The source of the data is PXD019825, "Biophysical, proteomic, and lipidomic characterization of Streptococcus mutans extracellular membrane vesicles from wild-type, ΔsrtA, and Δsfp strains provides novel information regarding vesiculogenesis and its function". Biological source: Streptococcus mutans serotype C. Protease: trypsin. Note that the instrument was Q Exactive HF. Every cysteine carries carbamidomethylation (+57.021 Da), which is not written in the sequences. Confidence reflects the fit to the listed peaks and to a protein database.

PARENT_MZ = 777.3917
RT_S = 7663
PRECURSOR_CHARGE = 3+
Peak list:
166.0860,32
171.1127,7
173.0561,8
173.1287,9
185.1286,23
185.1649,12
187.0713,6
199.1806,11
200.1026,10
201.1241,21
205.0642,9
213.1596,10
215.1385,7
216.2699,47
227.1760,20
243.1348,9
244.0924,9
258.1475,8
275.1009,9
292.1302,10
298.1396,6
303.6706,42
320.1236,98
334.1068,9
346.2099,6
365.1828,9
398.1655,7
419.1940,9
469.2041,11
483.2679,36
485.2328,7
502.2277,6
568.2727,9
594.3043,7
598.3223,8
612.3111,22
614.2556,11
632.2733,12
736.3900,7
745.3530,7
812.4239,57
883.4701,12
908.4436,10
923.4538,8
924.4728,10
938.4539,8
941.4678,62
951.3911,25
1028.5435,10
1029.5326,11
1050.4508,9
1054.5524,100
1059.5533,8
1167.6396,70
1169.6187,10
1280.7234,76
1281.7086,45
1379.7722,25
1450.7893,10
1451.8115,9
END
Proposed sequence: N[Deamidated]GFVM[Oxidation]GEGAAVLILESLEHAQK
Match confidence: 0.95
Mods: deamidation on N1 and oxidation on M5 | Molecular formula: C102H164N26O34S | Calculated monoisotopic mass: 2329.1624 Da | Precursor error: -3.9 ppm | Share of listed intensity explained: 65% | Backbone bonds with an ion: 12 of 21 | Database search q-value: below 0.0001 | Protein: 3-oxoacyl-[acyl-carrier-protein] synthase 2 (fabF, A0AAX1K2D4) | Neutral mass: 2329.153 Da | Order not fixed by the main ion series: N1-G2, M5-A10, S16-L17, A20-K22
Assigned peaks:
mz,ion
346.2099,y3 +AQK
483.2679,y4 +H
612.3111,y5 +E
812.4239,y7 +SL
941.4678,y8 +E
1054.5524,y9 +L
1167.6396,y10 +I
1280.7234,y11 +L
173.0561,b2 +N[Deamidated]G
320.1236,b3 +F
419.1940,b4 +V
951.3911,b10
1050.4508,b11 +V
258.1475,y2-NH3
594.3043,y5-H2O
923.4538,y8-H2O
502.2277,b5-CH4SO
292.1302,a3
171.1127,int AV
173.1287,int SL-CO
185.1649,int VL-CO
187.0713,int GE
199.1806,int LI-CO
200.1026,int AQ
201.1241,int SL
205.0642,int M[Oxidation]G
213.1596,int VL
215.1385,int LE-CO
227.1760,int LI
243.1348,int LE
244.0924,int GEG
334.1068,int M[Oxidation]GE